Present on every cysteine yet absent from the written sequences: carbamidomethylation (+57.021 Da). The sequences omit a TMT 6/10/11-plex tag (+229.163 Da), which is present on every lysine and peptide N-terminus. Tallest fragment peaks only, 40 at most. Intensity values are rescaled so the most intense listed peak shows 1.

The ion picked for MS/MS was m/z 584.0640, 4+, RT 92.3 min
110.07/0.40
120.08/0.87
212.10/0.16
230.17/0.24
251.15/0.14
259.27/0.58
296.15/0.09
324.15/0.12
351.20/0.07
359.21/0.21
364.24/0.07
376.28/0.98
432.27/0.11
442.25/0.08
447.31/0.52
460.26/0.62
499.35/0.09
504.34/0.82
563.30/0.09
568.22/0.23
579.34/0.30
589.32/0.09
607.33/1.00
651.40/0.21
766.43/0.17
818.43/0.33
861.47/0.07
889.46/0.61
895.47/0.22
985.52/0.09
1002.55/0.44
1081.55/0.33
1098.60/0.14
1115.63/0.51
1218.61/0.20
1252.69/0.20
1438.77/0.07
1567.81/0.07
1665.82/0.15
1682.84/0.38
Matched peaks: 376.28 [y1] | 447.31 [y2] | 504.34 [y3] | 651.40 [y4] | 766.43 [y5] | 895.47 [y6] | 1081.55 [y7] | 1218.61 [y8] | 359.21 [b1] | 460.26 [b2] | 607.33 [b3] | 818.43 [b5] | 889.46 [b6] | 1002.55 [b7] | 1115.63 [b8] | 1252.69 [b9] | 1438.77 [b10] | 1567.81 [b11] | 1682.84 [b12] | 442.25 [b2-18] | 589.32 [b3-18] | 985.52 [b7-17] | 1098.60 [b8-17] | 1665.82 [b12-17] | 432.27 [a2] | 579.34 [a3] | 861.47 [a6] | 212.10 [PN internal] | 251.15 [LH internal] | 296.15 [HW-28 internal] | 324.15 [HW internal] | 364.24 [LLH internal] | 568.22 [HWED internal] | 110.07 [imm(H)] | 120.08 [imm(F)] | 230.17 [cleaved tag]
Suggested sequence: ETFPNALLHWEDFGAK (confidence 99%)
PTMs: only the fixed ones
Elemental formula: C104[13C]8H163N23[15N]2O29
Theoretical neutral mass: 2332.2258 Da
Intensity explained: 93%
Backbone bonds with an ion: 14 of 15
Species: Bacillus subtilis
Measured neutral mass: 2332.227 Da
Order not fixed by the main ion series: P4-N5

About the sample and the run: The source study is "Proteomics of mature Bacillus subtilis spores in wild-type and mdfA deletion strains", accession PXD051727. The sample was prepared from Bacillus subtilis PY79. The sample: strain: PY79; material: mature spores; extract: high pH reversed-phase peptide fraction; fraction: 5. Digestion protease: trypsin. Note that the instrument was Orbitrap Fusion.